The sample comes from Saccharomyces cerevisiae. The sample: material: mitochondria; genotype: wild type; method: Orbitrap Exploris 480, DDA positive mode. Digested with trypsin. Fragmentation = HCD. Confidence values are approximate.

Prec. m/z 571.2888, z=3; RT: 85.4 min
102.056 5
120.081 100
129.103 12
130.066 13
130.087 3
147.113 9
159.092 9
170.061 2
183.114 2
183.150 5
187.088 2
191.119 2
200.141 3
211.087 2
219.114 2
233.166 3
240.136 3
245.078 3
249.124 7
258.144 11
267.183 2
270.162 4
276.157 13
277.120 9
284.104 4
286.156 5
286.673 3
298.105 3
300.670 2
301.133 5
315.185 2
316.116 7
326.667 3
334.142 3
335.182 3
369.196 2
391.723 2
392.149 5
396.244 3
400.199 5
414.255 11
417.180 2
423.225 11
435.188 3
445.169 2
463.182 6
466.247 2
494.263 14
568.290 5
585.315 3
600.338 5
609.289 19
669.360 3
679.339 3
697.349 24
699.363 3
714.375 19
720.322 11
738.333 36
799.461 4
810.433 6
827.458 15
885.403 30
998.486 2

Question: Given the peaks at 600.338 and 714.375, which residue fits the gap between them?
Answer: gap=114.037; residue=asparagine (N); residue mass=114.043

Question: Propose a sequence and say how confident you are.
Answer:
1) KWVWNLFEDAFEK 99%

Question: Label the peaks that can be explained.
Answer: 120.081 is immonium F, 738.333 is y6, 885.403 is y7, 697.349 is b5-17, 609.289 is y5, 714.375 is b5, 827.458 is b6, 494.263 is y4, 276.157 is y2, 129.103 is y1-18, 423.225 is y3, 414.255 is b3, 258.144 is y2-18, 720.322 is y6-18, 159.092 is immonium W, 147.113 is y1, 277.120 is internal FE, 316.116 is internal EDA, 249.124 is internal FE-28, 463.182 is internal FEDA, 810.433 is b6-17, 301.133 is internal WN, 600.338 is b4, 400.199 is internal VWN, 102.056 is immonium E, 392.149 is internal FED, 286.156 is internal WV, 799.461 is a6, 334.142 is internal DAF, 130.087 is y1-17, 245.078 is internal ED, 298.105 is internal EDA-18, 396.244 is b3-18, 315.185 is b2, 300.670 is b4(2+), 219.114 is internal AF, 191.119 is internal AF-28, 998.486 is y8

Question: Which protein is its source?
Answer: 2-oxoglutarate dehydrogenase, mitochondrial (KGD1, P20967), residues 555 to 567.

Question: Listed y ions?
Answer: y1, y2, y3, y4, y5, y6, y7 and y8.